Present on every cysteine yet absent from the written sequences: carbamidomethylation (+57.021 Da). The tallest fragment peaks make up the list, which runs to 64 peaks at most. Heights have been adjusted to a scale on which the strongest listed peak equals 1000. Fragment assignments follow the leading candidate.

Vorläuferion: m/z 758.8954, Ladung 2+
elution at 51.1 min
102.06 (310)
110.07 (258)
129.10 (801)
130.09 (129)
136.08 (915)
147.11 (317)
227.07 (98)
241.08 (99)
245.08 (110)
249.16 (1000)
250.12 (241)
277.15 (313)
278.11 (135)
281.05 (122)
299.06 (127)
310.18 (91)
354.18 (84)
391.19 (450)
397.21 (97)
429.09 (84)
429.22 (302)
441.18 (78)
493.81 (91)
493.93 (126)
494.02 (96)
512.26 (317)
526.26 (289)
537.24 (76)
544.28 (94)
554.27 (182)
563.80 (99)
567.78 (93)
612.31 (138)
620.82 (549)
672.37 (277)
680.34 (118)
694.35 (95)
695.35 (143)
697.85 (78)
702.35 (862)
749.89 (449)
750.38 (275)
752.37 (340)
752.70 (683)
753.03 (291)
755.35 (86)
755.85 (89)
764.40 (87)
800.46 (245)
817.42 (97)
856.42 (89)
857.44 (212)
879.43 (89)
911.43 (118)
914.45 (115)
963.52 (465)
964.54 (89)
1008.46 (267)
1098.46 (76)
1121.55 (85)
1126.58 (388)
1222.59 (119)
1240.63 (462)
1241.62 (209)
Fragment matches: 147.11 = y1 +K | 310.18 = y2 +Y | 397.21 = y3 +S | 544.28 = y4 +F | 672.37 = y5 +K | 800.46 = y6 +K | 963.52 = y7 +Y | 1126.58 = y8 +Y | 563.80 = y8 2+ | 1240.63 = y9 +N | 620.82 = y9 2+ | 702.35 = y10 2+ +Y | 277.15 = b2 +IY | 391.19 = b3 +N | 554.27 = b4 +Y | 129.10 = y1-H2O | 130.09 = y1-NH3 | 526.26 = y4-H2O | 612.31 = y9-NH3 2+ | 537.24 = b4-NH3 | 249.16 = a2 | 749.89 = parent-H2O 2+ | 750.38 = parent-NH3 2+ | 250.12 = int(YN-CO) | 278.11 = int(YN) | 136.08 = immonium Y
Best match: IYNYYKKFSYK
Estimated confidence: 0.99
Could also be: none close
Modified residues: none
Precursor mass error: +0.0 ppm
Intensity explained: 61%
Bond coverage: 10 of 10
Precursor neutral mass: 1515.776 Da
Stretches of unproven order: none

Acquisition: The analysed material came from Homo sapiens. The study asks which proteins released by acute myeloid leukemia blasts, either as soluble secreted factors or in extracellular vesicles such as exosomes, might mediate apoptosis resistance as measured by the Anti-Apoptotic Index. This part holds 10 runs in two series (A and B, five each). Sample conditions: clinical group: acute myeloid leukemia; method: Q Exactive LC-MS/MS. The protease here was trypsin. Tandem mass spectra were obtained by HCD.